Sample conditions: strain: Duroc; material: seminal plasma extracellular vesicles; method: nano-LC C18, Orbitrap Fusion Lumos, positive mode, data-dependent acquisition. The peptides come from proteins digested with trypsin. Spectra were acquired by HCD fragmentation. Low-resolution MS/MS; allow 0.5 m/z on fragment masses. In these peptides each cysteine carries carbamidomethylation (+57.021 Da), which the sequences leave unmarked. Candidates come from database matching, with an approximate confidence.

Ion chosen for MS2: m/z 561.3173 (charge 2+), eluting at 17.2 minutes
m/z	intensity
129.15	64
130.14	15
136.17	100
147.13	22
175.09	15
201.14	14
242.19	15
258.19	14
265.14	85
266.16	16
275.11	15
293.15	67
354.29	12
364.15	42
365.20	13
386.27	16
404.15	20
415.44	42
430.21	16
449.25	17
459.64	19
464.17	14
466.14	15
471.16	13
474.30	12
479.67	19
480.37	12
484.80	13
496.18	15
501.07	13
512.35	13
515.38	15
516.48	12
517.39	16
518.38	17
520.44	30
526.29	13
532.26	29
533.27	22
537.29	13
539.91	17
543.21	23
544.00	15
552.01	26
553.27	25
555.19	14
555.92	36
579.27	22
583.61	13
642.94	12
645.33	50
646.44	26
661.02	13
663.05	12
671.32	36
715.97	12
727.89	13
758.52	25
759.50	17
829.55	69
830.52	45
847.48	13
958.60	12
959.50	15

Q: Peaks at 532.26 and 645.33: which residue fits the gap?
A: With a residue mass of 113.08, leucine or isoleucine (L/I) matches the gap of 113.07.

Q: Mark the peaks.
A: y1-H2O = 129.15, y1 = 147.13, y2-NH3 = 258.19, a2 = 265.14, b2-H2O or y2 = 275.11, b2 = 293.15, b3 = 364.15, b3 M+1 = 365.20, y3 = 404.15, y7²⁺ = 415.44, y4 = 532.26, y5 = 645.33, y5 M+1 = 646.44, y6 = 758.52, y7 = 829.55, y7 M+1 = 830.52, b7 = 847.48, y8 = 958.60

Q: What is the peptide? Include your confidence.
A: YEAILKEQK
Assignment confidence: high, 99%

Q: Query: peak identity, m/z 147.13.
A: The peak at m/z 147.13 is the ion y1, which here means the last residue (K), charge 1+.

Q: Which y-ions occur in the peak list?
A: y1, y3, y4, y5, y6, y7 and y8.

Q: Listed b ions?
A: b2, b3 and b7.

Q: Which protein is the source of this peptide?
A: G protein-coupled receptor class C group 5 member C (GPRC5C, A0A287BM30), residues 370 to 378; number of other genes with the same peptide: 24.